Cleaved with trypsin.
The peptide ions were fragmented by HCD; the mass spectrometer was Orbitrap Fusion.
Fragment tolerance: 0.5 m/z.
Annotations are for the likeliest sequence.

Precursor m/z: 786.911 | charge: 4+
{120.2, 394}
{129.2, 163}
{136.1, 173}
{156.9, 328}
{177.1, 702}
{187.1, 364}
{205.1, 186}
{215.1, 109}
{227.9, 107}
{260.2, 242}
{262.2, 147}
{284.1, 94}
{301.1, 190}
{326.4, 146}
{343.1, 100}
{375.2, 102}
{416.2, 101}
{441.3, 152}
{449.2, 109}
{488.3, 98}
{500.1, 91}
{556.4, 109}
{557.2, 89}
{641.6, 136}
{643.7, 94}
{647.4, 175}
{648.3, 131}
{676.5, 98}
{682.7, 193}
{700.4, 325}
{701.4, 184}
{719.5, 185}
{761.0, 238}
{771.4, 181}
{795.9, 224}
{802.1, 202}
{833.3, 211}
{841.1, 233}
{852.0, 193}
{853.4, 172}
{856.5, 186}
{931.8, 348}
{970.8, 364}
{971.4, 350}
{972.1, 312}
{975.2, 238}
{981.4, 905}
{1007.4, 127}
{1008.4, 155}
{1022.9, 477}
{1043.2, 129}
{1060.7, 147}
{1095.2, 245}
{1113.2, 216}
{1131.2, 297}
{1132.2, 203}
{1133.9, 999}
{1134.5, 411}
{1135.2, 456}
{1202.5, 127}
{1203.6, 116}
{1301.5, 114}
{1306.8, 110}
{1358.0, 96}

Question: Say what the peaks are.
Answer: 260.2 (y(2)), 375.2 (y(3)), 488.3 (y(4)), 700.4 (y(6)), 771.4 (y(7)), 970.8 (y(17)^2), 1133.9 (y(20)^2), 1202.5 (y(21)^2), 802.1 (y(21)^3), 856.5 (y(22)^3), 931.8 (y(24)^3), 205.1 (b(2)), 1301.5 (b(11)), 1131.2 (b(19)^2), 129.2 (y(1)-H2O), 187.1 (b(2)-H2O), 449.2 (b(4)-NH3), 177.1 (a(2)), 120.2 (F immonium), 136.1 (Y immonium), 701.4 (y(6) 13C)

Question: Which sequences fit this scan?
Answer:
1. GFFNIYHPLDPVAYRLEPMIAPDLDLK (99%)